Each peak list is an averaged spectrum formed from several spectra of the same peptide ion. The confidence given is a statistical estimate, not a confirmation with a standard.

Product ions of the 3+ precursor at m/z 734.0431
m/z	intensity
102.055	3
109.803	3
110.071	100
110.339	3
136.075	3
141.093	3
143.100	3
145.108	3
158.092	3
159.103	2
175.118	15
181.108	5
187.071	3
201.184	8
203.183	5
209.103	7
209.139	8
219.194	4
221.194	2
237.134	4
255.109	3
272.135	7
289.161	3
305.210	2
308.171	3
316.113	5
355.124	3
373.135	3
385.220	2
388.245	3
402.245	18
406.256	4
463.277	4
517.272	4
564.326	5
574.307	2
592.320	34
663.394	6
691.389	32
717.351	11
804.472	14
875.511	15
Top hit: [iTRAQ8plex]-TGEVIAHVAEGDAEDINR
Conf.: 99%
Mods: an iTRAQ 8-plex tag on the N-terminus
Elemental formula: C85[13C]7H150N27[15N]O34
Monoisotopic mass: 2199.1074 Da
Backbone bonds with an ion: 11 of 17
Protein match: Aldehyde dehydrogenase family 2 member B4, mitochondrial (ALDH2B4, Q9SU63)
Protein positions: 82-99
Species: Arabidopsis thaliana
Residues whose order the peaks leave open: H7-D12, A13-E14
Ion assignments:
- E immonium, 102.055
- H immonium, 110.071
- y1-NH3, 158.092
- y1, 175.118
- int(AH-CO), 181.108
- int(GE), 187.071
- int(AH), 209.103
- int(HV-CO), 209.139
- int(HV), 237.134
- y2-NH3, 272.135
- y2, 289.161
- intact tag, 305.210
- int(AHV), 308.171
- int(DAE), 316.113
- int(AEGD), 373.135
- y3-NH3, 385.220
- y3, 402.245
- b1, 406.256
- b2, 463.277
- y4, 517.272
- a3, 564.326
- b3-H2O, 574.307
- b3, 592.320
- a4, 663.394
- b4, 691.389
- y6, 717.351
- b5, 804.472
- b6, 875.511

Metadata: The sample originates from Arabidopsis thaliana. Frag. method: HCD.